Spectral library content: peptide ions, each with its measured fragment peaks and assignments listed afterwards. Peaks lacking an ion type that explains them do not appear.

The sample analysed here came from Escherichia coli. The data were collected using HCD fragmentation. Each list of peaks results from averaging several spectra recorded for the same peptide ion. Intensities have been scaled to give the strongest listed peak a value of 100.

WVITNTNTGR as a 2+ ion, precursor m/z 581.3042
86.097 75 L/I immonium
87.056 5 N immonium
112.087 2 R-NH3 immonium
158.092 4 y1-NH3
159.092 35 W immonium
175.119 19 y1
185.165 5 internal VI-CO
187.144 6 internal IT-CO
197.128 5 internal IT-H2O
213.159 3 internal VI
215.139 12 internal IT
232.140 2 y2
258.160 100 a2
286.155 42 b2
333.188 2 y3
447.231 5 y4
548.278 8 y5
645.296 3 y6-NH3
662.321 18 y6
745.358 3 y7-H2O
746.343 4 y7-NH3
763.369 54 y7
858.441 4 y8-H2O
859.429 5 y8-NH3
876.453 85 y8
975.521 14 y9
Probability correct: 99%

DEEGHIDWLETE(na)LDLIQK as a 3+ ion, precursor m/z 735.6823
101.071 30 Q immonium
102.055 46 E immonium
110.071 74 H immonium
129.102 77 y1-H2O
130.086 45 y1-NH3
147.113 70 y1
159.092 100 W immonium
195.088 21 internal GH
213.088 17 internal ET-H2O
215.140 18 internal LE-CO
217.082 87 a2
223.155 28 internal HI-CO
231.097 22 internal ET
242.150 16 internal IQ
243.135 12 internal LE
245.077 54 b2
251.151 16 internal HI
257.160 56 y2-H2O
258.145 77 y2-NH3
275.172 38 y2
324.130 21 internal EGH
388.256 20 y3
423.200 15 internal GHID
501.341 13 y4
540.204 41 a5
568.197 35 b5
616.370 13 y5
729.450 14 y6
738.802 12 b12^2
796.305 45 b7
852.849 32 b14^2
981.526 22 y8
982.404 15 b8
1110.569 19 y9
Probability correct: 99%

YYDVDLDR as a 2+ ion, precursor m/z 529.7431
175.119 27 y1
299.139 65 a2
327.134 6 b2
330.129 3 internal DVD
386.203 4 y3-NH3
403.230 20 y3
442.161 9 b3
518.258 19 y4
617.325 29 y5
732.352 100 y6
895.416 32 y7
Probability correct: 99%